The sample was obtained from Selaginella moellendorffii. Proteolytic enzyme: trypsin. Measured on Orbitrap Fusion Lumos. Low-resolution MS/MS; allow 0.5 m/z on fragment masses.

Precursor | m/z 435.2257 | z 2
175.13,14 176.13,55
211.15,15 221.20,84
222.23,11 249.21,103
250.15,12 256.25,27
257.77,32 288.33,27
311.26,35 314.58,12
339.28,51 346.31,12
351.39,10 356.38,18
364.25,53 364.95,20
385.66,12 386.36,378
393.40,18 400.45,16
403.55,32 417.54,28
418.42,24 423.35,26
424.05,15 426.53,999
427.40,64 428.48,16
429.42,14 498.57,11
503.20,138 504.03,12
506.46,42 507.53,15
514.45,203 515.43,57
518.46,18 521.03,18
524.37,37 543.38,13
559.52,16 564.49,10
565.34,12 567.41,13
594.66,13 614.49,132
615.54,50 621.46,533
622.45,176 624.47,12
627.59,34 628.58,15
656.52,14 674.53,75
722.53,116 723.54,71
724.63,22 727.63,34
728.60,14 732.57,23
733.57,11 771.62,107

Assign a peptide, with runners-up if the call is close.
FTDLM(+15.99)VK, probability 99%

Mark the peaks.
506.46 (y4+), 621.46 (y5+), 311.26 (y5++), 722.53 (y6+), 249.21 (b2+), 364.25 (b3+), 221.20 (a2+), 426.53 (precursor-H2O++), 507.53 (y4+ iso1), 622.45 (y5+ iso1)

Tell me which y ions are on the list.
y4, y5 and y6.

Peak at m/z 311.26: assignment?
m/z 311.26 = y5++; the last 5 residues (DLMVK), charge 2+.

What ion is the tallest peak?
The identity of the m/z 426.53 peak is precursor-H2O++: the whole peptide after loss of water.

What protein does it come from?
glycine--tRNA ligase (SELMODRAFT_268427, D8SD08), residues 134 to 140 (other genes whose proteins hold it: 1).